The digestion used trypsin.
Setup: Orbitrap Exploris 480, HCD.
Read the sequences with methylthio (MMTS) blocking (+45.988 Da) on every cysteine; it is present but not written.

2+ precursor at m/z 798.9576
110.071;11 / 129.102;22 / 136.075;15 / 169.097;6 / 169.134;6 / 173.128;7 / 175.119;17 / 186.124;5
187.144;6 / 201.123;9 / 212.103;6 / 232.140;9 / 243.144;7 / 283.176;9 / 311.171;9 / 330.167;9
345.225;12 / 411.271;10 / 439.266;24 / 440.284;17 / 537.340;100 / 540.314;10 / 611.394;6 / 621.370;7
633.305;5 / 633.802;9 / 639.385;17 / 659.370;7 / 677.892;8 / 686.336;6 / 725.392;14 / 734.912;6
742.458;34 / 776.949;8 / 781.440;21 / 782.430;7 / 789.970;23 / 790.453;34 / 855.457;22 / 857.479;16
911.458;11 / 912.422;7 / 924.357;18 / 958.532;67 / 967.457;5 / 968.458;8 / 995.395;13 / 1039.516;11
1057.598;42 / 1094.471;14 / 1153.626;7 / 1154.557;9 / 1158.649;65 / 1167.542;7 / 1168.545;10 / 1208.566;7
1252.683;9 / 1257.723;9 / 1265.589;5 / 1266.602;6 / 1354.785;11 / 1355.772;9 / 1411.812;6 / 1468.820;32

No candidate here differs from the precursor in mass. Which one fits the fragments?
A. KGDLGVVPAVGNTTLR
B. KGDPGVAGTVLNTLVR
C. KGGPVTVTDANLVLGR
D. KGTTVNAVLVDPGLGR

Answer: C (KGGPVTVTDANLVLGR). b and y ions that find a matching peak: 5 for A, 5 for B, 22 for C and 8 for D.

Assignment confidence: 0.99
Peak annotations: y1 = 175.12 | y2 = 232.14 | y3 = 345.23 | y7 = 742.46 | y8 = 857.48 | y9 = 958.53 | y10 = 1057.60 | y11 = 1158.65 | y12 = 1257.72 | y13 = 1354.79 | y13++ = 677.89 | y14 = 1411.81 | y15 = 1468.82 | y15++ = 734.91 | b2 = 186.12 | b3 = 243.14 | b5 = 439.27 | b6 = 540.31 | b7 = 639.39 | b9 = 855.46 | b12 = 1153.63 | b13 = 1252.68 | b2-NH3 = 169.10 | b7-H2O = 621.37 | a5 = 411.27 | precursor-NH3++ = 790.45 | int. VT-CO = 173.13 | int. VT = 201.12 | int. GGP = 212.10 | int. GGPV = 311.17 | int. NLVL = 440.28